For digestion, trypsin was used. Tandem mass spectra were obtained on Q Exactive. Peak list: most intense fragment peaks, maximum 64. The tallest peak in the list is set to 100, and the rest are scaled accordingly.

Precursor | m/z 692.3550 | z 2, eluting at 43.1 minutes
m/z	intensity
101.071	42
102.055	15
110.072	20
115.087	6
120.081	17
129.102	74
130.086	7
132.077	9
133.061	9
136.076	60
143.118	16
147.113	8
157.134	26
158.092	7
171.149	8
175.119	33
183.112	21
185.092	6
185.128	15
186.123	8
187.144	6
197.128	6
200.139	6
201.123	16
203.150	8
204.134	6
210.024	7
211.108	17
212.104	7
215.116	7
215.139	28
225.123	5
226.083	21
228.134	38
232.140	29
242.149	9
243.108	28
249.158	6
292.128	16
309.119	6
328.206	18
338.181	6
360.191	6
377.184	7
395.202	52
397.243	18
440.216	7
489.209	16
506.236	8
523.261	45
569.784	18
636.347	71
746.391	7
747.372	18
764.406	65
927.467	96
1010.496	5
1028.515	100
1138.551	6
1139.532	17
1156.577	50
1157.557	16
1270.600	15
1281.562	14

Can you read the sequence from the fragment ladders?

A neutral mass of 1382.695 Da follows from the precursor at m/z 692.3550 with charge 2+.

The y ions, taken from the C-terminus, build up from water plus a proton (19.018):
y1 175.119: +156.101 = R
y2 232.140: +57.021 = G
y3 395.202: +163.062 = Y
y4 523.261: +128.059 = Q
y5 636.347: +113.086 = L/I
y6 764.406: +128.059 = Q
y7 927.467: +163.061 = Y
y8 1028.515: +101.048 = T
y9 1156.577: +128.062 = Q
End of the y ladder to MH+: 227.13 = tentatively A + R, or L/I + N, or Q + V, order unknown

These steps get as far as {227.13}QTYQLQYGR, leaving the gaps open. L stands for leucine or isoleucine, which have the same mass.

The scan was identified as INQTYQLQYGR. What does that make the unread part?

IN accounts for the 227.13 gap (calc. 227.127).
Its calculated mass is 1382.694 Da, and the precursor gives 1382.695.

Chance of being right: 0.99
Fragment annotation:
- 175.12: y1
- 232.14: y2
- 395.20: y3
- 523.26: y4
- 636.35: y5
- 764.41: y6
- 927.47: y7
- 1028.52: y8
- 1156.58: y9
- 228.13: b2
- 158.09: y1-NH3
- 215.12: y2-NH3
- 506.24: y4-NH3
- 747.37: y6-NH3
- 1010.50: y8-H2O
- 569.78: y9-H2O^2
- 211.11: b2-NH3
- 338.18: b3-H2O
- 440.22: b4-NH3
- 200.14: a2
- 242.15: int QL
- 243.11: int NQ
- 292.13: int YQ
- 101.07: imm(Q)
- 136.08: imm(Y)